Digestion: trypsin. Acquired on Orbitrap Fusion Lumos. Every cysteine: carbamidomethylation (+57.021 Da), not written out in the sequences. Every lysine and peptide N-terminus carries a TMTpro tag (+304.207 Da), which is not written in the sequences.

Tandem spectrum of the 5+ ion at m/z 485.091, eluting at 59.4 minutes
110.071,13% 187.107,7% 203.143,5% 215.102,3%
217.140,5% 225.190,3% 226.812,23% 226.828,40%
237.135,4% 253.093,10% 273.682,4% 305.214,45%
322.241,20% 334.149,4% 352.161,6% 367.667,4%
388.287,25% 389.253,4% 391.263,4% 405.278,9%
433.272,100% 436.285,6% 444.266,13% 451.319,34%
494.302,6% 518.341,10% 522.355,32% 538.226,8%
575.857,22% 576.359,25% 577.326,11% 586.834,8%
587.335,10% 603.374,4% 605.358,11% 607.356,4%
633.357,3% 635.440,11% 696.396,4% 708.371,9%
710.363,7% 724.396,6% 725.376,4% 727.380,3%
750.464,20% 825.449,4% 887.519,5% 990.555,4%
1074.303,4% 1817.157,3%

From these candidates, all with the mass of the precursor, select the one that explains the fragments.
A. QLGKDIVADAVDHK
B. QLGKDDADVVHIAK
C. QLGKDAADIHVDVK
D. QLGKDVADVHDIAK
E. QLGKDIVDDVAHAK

Option D, QLGKDVADVHDIAK. How many b and y ions match? 5 for A, 8 for B, 5 for C, 11 for D and 6 for E.

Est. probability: 99%
Annotation: 110.071 is H immonium | 187.107 is internal DV-CO | 215.102 is internal DV | 237.135 is internal VH | 253.093 is internal HD | 305.214 is intact tag | 352.161 is internal DVH | 405.278 is a1 | 433.272 is b1 | 444.266 is y5 2+ | 451.319 is y1 | 518.341 is b4 2+ | 522.355 is y2 | 575.857 is b5 2+ | 576.359 is b5 2+ M+1 | 586.834 is y8 2+ | 587.335 is y8 2+ M+1 | 603.374 is b3 | 605.358 is internal GKD | 635.440 is y3 | 750.464 is y4 | 887.519 is y5